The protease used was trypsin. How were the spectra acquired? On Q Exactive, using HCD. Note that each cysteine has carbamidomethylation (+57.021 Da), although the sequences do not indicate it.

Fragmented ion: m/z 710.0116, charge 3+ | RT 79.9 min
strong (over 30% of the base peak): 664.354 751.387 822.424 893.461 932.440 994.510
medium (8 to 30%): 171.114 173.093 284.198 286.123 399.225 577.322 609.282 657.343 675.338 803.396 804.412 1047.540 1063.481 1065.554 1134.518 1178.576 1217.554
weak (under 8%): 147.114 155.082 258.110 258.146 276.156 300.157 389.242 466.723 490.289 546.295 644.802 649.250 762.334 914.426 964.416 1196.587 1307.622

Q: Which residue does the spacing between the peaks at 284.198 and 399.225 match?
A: The spacing of 115.027 matches aspartate (D), whose residue mass is 115.027.

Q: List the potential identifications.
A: VALDFEQEM[Oxidation]ATAAASTSLEK
Confidence: firm, 99%

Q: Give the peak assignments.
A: 147.114: y1, 276.156: y2, 389.242: y3, 577.322: y5, 664.354: y6, 1196.587: y12, 171.114: b2, 284.198: b3, 399.225: b4, 546.295: b5, 675.338: b6, 803.396: b7, 932.440: b8, 258.146: y2-H2O, 1178.576: y12-H2O, 1307.622: y13-H2O, 914.426: b8-H2O, 300.157: int. ALD

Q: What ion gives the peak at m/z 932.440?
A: m/z 932.440 is identified as b8, representing the first 8 residues (VALDFEQE), charge 1+.

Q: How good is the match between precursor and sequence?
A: Referenced to the computed m/z of 710.0087, the error is +4.1 ppm.

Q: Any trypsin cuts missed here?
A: None present.

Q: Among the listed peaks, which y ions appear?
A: y1, y2, y3, y5, y6 and y12.